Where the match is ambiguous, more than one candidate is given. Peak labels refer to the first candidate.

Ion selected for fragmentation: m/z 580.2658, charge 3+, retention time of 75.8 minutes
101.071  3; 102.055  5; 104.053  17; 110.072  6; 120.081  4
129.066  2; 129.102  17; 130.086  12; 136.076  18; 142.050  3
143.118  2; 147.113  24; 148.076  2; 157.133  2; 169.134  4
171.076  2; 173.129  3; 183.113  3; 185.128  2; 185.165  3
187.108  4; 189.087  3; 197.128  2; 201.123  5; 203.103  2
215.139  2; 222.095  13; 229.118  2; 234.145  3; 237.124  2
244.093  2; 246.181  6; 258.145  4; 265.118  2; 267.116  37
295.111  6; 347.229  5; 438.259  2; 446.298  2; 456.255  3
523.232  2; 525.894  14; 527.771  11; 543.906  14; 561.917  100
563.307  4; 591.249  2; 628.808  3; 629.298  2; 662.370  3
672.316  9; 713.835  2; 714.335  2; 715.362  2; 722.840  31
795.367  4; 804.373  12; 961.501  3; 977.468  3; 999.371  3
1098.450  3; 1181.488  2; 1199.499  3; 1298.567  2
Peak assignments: 147.113 [y_1] | 246.181 [y_2] | 347.229 [y_3] | 446.298 [y_4] | 527.771 [y_8^2+] | 672.316 [y_11^2+] | 722.840 [y_12^2+] | 804.373 [y_13^2+] | 295.111 [b_2] | 129.102 [y_1-18] | 130.086 [y_1-17] | 215.139 [y_4-17^2+] | 713.835 [y_12-18^2+] | 795.367 [y_13-18^2+] | 267.116 [a_2] | 171.076 [int. TS-18] | 173.129 [int. VT-28] | 183.113 [int. VT-18] | 189.087 [int. TS] | 201.123 [int. VT] | 229.118 [int. EV] | 237.124 [int. YT-28] | 265.118 [int. YT] | 102.055 [imm(E)] | 104.053 [imm(M)] | 136.076 [imm(Y)] | 714.335 [y_12-18^2+ iso1]
Sequence: MYTSSDC[Carbamidomethyl]RYEVTVK
Posterior probability: 0.99
Competing matches: -
Modifications: carbamidomethylation on C7
Molecular formula: C73H115N19O26S2
Share of listed intensity explained: 51%
Cleavages seen: 8 of 13
Observed mass: 1737.776 Da
Residues whose order the peaks leave open: S4-D6, C7-E10

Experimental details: The sample was taken from Homo sapiens. The sample: material: colorectal tissue, microdissected cells (FFPE); clinical group: adenoma. Proteolysis: trypsin. Fragmentation technique: HCD.